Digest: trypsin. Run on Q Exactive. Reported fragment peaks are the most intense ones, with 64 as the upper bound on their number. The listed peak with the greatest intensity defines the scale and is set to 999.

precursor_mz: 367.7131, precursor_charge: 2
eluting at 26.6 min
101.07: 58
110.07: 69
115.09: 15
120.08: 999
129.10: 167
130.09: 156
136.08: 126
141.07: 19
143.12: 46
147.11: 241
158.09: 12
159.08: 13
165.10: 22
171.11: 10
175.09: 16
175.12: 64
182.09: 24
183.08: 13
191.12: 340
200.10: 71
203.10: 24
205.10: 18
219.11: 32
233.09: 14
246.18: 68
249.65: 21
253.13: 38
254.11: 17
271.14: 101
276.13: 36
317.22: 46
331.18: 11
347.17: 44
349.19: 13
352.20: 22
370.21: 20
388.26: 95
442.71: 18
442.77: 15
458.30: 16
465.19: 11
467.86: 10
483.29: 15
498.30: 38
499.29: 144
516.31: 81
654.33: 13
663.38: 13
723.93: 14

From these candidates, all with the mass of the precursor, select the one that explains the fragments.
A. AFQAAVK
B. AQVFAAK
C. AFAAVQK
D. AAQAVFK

A
The matched b and y ions number 8 for A, 3 for B, 4 for C and 3 for D.

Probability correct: 0.99
Peak labels: 101.07 imm. Q | 120.08 imm. F | 129.10 y1-H2O | 130.09 y1-NH3 | 143.12 internal AV-CO | 147.11 y1 | 171.11 internal AV | 191.12 a2 | 200.10 internal QA | 219.11 b2 | 246.18 y2 | 271.14 internal QAA | 276.13 internal FQ | 317.22 y3 | 347.17 b3 | 370.21 internal QAAV | 388.26 y4 | 499.29 y5-NH3 | 516.31 y5 | 663.38 y6